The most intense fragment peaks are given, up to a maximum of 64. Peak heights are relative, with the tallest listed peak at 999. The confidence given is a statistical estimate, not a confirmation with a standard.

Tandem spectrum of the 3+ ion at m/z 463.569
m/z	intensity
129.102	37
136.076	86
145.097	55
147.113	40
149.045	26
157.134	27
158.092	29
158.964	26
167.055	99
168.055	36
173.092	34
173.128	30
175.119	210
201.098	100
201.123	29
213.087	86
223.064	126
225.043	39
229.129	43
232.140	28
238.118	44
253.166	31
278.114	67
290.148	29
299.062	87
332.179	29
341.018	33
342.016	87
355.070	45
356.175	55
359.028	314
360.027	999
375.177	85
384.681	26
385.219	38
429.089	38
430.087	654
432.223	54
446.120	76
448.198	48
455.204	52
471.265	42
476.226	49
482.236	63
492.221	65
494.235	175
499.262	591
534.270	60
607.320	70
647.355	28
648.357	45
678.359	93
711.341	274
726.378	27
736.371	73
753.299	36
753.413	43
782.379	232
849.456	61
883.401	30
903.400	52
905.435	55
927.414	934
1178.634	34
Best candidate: IRDNPDAITW(+31.99)R
Conf.: 0.90
Modified residues: dioxidation on W10 | Elemental formula: C59H93N19O20 | Calculated monoisotopic mass: 1387.6844 Da | Bond coverage: 6 of 10 | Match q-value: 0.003 | Protein: Late embryogenesis abundant protein LEA-2 subgroup domain-containing protein (NVIE_013120, A0A060HQV1) | Organism: Nitrososphaera viennensis | Stretches of unproven order: I1-D3, P5-D6, T9-W10
Annotation:
129.102	37	?
136.076	86	?
145.097	55	?
147.113	40	?
149.045	26	?
157.134	27	?
158.092	29	y1-NH3
158.964	26	?
167.055	99	?
168.055	36	?
173.092	34	?
173.128	30	?
175.119	210	y1
201.098	100	?
201.123	29	?
213.087	86	?
223.064	126	?
225.043	39	?
229.129	43	?
232.140	28	?
238.118	44	?
253.166	31	b2-NH3
278.114	67	?
290.148	29	b5-NH3++
299.062	87	?
332.179	29	?
341.018	33	?
342.016	87	?
355.070	45	?
356.175	55	b6++
359.028	314	?
360.027	999	?
375.177	85	y2-H2O
384.681	26	?
385.219	38	b3
429.089	38	?
430.087	654	?
432.223	54	?
446.120	76	?
448.198	48	?
455.204	52	?
471.265	42	a4
476.226	49	y3-H2O
482.236	63	b4-NH3
492.221	65	?
494.235	175	y3
499.262	591	b4
534.270	60	?
607.320	70	y4
647.355	28	?
648.357	45	?
678.359	93	y5
711.341	274	b6
726.378	27	?
736.371	73	?
753.299	36	?
753.413	43	?
782.379	232	b7
849.456	61	?
883.401	30	?
903.400	52	?
905.435	55	?
927.414	934	?
1178.634	34	?

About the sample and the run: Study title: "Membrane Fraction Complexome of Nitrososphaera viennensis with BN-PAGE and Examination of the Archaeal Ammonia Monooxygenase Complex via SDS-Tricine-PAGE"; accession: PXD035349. Sample source (organism): Nitrososphaera viennensis EN76. Conditions of this sample: strain: EN76; material: membrane fraction; medium: freshwater medium with ammonium chloride and pyruvate; setting: continuous bioreactor culture; extract: n-dodecyl-beta-D-maltoside solubilised membrane proteins, gel bands. Proteolysis: trypsin. The instrument was Q Exactive HF. Charge deconvolution was applied to those fragments whose charge was readable.